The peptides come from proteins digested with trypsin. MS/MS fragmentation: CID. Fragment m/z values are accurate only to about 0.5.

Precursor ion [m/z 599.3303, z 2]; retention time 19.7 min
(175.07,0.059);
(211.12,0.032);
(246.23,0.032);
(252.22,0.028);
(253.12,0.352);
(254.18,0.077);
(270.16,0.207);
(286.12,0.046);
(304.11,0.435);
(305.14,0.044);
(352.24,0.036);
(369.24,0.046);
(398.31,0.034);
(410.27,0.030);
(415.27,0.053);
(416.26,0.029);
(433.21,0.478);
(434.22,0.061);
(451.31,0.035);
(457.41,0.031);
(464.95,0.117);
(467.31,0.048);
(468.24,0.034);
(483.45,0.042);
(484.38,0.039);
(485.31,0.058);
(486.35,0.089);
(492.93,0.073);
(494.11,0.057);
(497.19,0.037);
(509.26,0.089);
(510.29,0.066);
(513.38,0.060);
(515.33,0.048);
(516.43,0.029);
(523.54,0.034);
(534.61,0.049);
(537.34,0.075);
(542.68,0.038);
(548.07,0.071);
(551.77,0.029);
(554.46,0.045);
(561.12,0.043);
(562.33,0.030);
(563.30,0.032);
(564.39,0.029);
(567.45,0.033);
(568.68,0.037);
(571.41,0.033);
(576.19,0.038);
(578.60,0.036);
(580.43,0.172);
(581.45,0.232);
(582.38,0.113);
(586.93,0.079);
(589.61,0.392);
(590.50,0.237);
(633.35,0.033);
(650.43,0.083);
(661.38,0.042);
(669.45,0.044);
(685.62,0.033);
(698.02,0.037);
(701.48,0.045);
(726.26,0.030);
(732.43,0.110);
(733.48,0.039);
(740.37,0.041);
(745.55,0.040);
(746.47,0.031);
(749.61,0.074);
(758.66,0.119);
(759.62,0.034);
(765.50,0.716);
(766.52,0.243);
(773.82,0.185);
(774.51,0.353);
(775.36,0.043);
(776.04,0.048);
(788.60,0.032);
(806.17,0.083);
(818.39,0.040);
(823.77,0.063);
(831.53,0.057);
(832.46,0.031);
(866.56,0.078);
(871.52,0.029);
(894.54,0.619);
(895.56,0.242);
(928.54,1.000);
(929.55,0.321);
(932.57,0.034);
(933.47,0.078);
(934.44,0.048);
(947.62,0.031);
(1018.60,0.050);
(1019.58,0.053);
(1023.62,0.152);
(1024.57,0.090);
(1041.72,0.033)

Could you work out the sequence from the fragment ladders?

Given a precursor m/z of 599.3303 and a charge of 2+, the neutral mass equals 1196.646 Da.

Starting from water plus a proton (19.018), the y series reads from the C-terminus:
y1 175.07: +156.05 = R
y2 304.11: +129.04 = E
y3 433.21: +129.10 = E
y5 661.38: +228.17 = a gap that fits D + L/I, or E + V, or M + P, or N + N (order open)
y6 732.43: +71.05 = A
y7 831.53: +99.10 = V
y8 928.54: +97.01 = P
From the final y ion to the whole peptide (MH+): 269.11 = a gap that fits L/I + R (order open)

b series, read from the N-terminus, starting from a proton (1.007):
b2 270.16: +269.15 = a gap that fits L/I + R (order open)
b? 537.34: +267.18 = an unread stretch
b? 650.43: +113.09 = L/I
b? 765.50: +115.07 = D
b? 894.54: +129.04 = E
b? 1023.62: +129.08 = E
Taking water and the last b ion from MH+ leaves 156.02 = R

So far the sequence reads <269.15>PVALDEER, with masses in place of the unread parts. Any L could be I.

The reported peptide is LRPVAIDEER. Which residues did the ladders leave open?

269.15 Da is LR, whose residues add up to 269.185.
The whole peptide comes to 1196.651 Da, against 1196.646 measured.

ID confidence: 99%
What each peak is: {"175.07": "y1", "252.22": "b2-H2O", "253.12": "b2-NH3", "270.16": "b2", "304.11": "y2", "415.27": "y3-H2O", "433.21": "y3", "434.22": "y3 M+1", "464.95": "y8^2", "537.34": "b5", "650.43": "b6", "661.38": "y5", "732.43": "y6", "733.48": "y6 M+1", "765.50": "b7", "766.52": "b7 M+1", "831.53": "y7", "832.46": "y7 M+1", "894.54": "b8", "895.56": "b8 M+1", "928.54": "y8", "929.55": "y8 M+1", "1023.62": "b9", "1024.57": "b9 M+1"}